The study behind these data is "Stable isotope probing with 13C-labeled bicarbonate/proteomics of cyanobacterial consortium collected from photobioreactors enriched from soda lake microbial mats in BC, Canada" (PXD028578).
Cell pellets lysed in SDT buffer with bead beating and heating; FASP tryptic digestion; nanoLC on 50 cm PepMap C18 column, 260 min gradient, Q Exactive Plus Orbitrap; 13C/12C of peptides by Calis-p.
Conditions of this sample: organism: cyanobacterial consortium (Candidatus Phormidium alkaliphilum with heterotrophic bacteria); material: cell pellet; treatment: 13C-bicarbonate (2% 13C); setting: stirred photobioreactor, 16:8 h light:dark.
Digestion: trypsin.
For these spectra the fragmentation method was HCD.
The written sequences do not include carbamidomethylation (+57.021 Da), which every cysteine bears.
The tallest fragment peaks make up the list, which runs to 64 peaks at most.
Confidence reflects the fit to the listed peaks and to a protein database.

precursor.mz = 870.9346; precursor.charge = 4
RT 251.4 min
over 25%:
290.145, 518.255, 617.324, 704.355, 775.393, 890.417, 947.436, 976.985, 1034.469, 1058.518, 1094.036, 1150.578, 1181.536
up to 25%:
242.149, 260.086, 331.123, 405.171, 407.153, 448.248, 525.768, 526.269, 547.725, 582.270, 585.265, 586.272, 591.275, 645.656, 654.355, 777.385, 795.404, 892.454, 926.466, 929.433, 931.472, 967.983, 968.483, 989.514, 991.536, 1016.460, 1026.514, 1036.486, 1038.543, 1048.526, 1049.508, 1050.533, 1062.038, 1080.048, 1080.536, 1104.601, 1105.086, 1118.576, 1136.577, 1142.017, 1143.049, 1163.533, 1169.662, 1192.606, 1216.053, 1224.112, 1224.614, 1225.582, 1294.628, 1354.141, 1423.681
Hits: {"MAACLRDM[Oxidation]EIILRYVTYAIFSGDASVLDDR": 0.65, "M[Oxidation]AACLRDMEIILRYVTYAIFSGDASVLDDR": 0.20}
The site of the modification is ambiguous.
Precursor neutral mass: 3479.709 Da
Marked peaks (top candidate):
* 1094.036 = b_18(2+)
* 1034.469 = y_10
* 1150.578 = b_19(2+)
* 947.436 = y_9
* 704.355 = y_6
* 290.145 = y_2
* 775.393 = y_7
* 518.255 = y_4
* 1181.536 = y_11
* 1058.518 = b_17(2+)
* 617.324 = y_5
* 890.417 = y_8
* 976.985 = b_16(2+)
* 968.483 = b_16-NH3(2+)
* 405.171 = y_3
* 1224.614 = b_20(2+) M+1
* 967.983 = b_16-H2O(2+)
* 407.153 = FSGD internal
* 926.466 = b_15(2+)
* 260.086 = SGD internal
* 1224.112 = b_20(2+)
* 1049.508 = b_17-H2O(2+)
* 1016.460 = y_10-H2O
* 1163.533 = y_11-H2O
* 929.433 = y_9-H2O
* 582.270 = y_11-H2O(2+)
* 331.123 = SGDA internal
* 1423.681 = b_25-H2O(2+)
* 591.275 = y_11(2+)
* 1294.628 = y_12
* 547.725 = b_9(2+)
* 795.404 = b_13(2+)